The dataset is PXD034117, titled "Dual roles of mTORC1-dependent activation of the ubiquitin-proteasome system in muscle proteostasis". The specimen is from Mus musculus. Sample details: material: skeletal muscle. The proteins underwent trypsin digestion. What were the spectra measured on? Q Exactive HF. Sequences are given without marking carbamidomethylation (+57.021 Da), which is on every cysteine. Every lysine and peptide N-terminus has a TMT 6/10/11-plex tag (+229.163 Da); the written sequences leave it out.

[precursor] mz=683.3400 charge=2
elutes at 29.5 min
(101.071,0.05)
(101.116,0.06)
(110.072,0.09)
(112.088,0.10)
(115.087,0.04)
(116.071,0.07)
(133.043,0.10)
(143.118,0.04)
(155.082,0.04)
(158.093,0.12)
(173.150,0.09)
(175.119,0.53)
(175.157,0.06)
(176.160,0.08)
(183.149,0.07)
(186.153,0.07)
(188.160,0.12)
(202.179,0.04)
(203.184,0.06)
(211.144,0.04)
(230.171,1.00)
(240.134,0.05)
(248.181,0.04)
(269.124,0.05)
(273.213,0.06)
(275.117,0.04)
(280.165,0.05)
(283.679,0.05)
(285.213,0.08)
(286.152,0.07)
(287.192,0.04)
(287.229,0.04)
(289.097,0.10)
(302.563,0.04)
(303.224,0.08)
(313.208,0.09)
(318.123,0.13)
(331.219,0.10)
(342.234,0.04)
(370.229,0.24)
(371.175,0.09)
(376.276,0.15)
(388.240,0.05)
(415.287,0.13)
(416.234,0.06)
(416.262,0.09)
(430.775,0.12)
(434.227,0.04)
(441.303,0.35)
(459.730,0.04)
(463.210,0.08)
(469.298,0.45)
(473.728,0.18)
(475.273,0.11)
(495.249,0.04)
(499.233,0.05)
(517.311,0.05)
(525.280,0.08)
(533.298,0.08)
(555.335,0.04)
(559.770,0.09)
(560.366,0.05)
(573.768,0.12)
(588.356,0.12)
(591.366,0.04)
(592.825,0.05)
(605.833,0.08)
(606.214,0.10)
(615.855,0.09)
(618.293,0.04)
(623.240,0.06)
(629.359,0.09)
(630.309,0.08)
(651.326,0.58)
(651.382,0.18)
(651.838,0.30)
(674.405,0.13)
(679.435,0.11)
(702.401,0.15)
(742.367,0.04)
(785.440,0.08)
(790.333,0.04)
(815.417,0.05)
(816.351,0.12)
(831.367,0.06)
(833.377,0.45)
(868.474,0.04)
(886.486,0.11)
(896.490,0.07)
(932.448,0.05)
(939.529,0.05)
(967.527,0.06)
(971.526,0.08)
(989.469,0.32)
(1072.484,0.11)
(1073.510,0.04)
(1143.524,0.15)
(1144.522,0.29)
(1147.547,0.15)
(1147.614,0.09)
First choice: M(+15.99)GVPICGACR 0.99
Modified residues: oxidation on M1
Formula: C52[13C]4H97N16[15N]O16S3
Monoisotopic mass: 1364.6566 Da
Precursor error: +6.5 ppm
Cleavages seen: 6 of 9
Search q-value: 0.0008
Protein match: LIM and senescent cell antigen-like-containing domain protein 1 (Lims1, Q99JW4)
Protein's organism: Mus musculus
Observed mass: 1364.665 Da
Fragment assignments: imm R-NH3 at 112.088, imm C(cam) at 133.043, y_1-NH3+ at 158.093, y_1+ at 175.119, intact tag at 230.171, y_2-NH3+ at 318.123, b_2-CH4SO+ at 370.229, b_2+ at 434.227, y_4+ at 463.210, b_3-CH4SO+ at 469.298, b_3+ at 533.298, y_5-NH3+ at 606.214, y_5+ at 623.240, b_5-CH4SO+ at 679.435, y_7-NH3+ at 816.351, y_7+ at 833.377, b_7-CH4SO+ at 896.490, y_8+ at 932.448, b_8-CH4SO+ at 967.527, y_9+ at 989.469